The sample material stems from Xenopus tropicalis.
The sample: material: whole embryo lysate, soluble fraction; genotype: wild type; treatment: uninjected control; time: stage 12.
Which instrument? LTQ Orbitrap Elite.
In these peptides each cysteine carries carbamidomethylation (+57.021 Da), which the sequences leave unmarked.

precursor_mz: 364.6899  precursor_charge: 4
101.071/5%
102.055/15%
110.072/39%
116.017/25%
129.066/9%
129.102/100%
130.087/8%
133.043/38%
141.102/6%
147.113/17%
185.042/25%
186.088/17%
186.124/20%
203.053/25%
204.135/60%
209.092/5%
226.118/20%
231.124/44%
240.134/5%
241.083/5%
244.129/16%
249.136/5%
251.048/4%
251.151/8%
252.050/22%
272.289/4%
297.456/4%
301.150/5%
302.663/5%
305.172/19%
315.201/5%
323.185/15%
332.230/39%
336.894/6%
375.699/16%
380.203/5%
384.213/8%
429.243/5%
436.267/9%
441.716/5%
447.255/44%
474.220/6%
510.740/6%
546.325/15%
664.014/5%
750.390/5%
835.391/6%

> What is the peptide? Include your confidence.
* GKHLGQECVDKGK 0.99

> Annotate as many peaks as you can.
147.113 (y1); 204.135 (y2); 332.230 (y3); 447.255 (y4); 546.325 (y5); 835.391 (y7); 510.740 (y9^2+); 186.124 (b2); 323.185 (b3); 436.267 (b4); 750.390 (b7); 375.699 (b7^2+); 129.102 (y1-18); 130.087 (y1-17); 315.201 (y3-17); 429.243 (y4-18); 305.172 (b3-18); 302.663 (b6-17^2+); 186.088 (int GQ); 244.129 (int DK); 251.151 (int HL); 301.150 (int DKG); 101.071 (imm(Q)); 102.055 (imm(E)); 110.072 (imm(H)); 133.043 (imm(C(cam)))

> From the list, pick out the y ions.
y1, y2, y3, y4, y5, y7 and y9.

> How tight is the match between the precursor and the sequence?
From the calculated m/z, 364.6898, an error of +0.3 ppm follows.

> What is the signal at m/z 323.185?
m/z 323.185 = b3; the first 3 residues (GKH), charge 1+.

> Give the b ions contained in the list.
b2, b3, b4 and b7.